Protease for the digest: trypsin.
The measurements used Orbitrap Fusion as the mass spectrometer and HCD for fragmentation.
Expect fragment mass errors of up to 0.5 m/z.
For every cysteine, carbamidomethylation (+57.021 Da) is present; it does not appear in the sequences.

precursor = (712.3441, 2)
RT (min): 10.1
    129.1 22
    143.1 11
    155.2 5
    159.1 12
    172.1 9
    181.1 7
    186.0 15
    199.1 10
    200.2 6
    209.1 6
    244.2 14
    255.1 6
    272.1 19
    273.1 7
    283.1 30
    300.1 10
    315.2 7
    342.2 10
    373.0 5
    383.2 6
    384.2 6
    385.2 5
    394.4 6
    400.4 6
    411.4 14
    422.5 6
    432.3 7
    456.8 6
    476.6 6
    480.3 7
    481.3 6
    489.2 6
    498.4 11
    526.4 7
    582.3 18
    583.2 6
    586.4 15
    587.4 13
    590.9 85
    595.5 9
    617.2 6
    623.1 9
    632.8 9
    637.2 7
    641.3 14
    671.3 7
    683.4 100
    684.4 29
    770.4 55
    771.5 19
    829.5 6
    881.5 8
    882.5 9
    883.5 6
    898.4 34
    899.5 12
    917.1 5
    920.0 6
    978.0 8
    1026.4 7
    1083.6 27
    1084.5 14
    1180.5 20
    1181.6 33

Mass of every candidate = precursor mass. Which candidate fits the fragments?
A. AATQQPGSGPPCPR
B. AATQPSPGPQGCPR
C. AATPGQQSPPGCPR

Choose C, AATPGQQSPPGCPR. Matching the b and y ions to the spectrum gives 11 for A, 11 for B and 16 for C.

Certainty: near certain, 99%
Assigned peaks:
143.1 b2
244.2 b3
255.1 y2-NH3
272.1 y2
432.3 y3
489.2 y4
498.4 a6
526.4 b6
586.4 y5
590.9 y11++
641.3 y12++
683.4 y6
684.4 y6 isotope
770.4 y7
771.5 y7 isotope
881.5 y8-NH3
898.4 y8
899.5 y8 isotope
1026.4 y9
1083.6 y10
1084.5 y10 isotope
1180.5 y11